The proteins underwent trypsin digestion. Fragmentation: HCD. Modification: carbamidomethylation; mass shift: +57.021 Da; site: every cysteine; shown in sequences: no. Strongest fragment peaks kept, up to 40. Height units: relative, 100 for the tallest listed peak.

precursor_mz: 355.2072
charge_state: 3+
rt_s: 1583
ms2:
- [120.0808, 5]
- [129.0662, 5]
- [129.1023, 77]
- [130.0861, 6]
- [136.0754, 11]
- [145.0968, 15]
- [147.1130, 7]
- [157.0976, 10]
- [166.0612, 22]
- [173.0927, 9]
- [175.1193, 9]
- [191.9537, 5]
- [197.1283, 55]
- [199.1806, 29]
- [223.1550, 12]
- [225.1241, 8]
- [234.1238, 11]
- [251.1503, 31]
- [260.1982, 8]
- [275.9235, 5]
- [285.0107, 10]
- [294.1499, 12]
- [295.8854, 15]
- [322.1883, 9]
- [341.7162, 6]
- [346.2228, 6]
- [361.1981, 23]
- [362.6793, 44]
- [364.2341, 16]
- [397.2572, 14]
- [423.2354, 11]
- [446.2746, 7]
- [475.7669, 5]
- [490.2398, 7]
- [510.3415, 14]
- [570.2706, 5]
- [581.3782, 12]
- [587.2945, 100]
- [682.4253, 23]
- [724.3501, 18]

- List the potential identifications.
  ILIHPEWR
Reliability: almost certain, 99%

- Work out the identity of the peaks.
  - 587.2945: y4
- 362.6793: y5^2+
- 199.1806: a2
- 361.1981: y2
- 724.3501: y5
- 364.2341: int LIH
- 294.1499: y4^2+
- 175.1193: y1
- 490.2398: y3
- 475.7669: y7^2+
- 570.2706: y4-NH3

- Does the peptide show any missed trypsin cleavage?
  Zero.

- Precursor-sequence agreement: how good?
  We calculate m/z 355.2064, so the error is +2.2 ppm.

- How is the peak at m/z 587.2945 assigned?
  The peak at m/z 587.2945 is the ion y4, which here means the last 4 residues (PEWR), charge 1+.

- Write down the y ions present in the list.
  y1, y2, y3, y4, y5 and y7.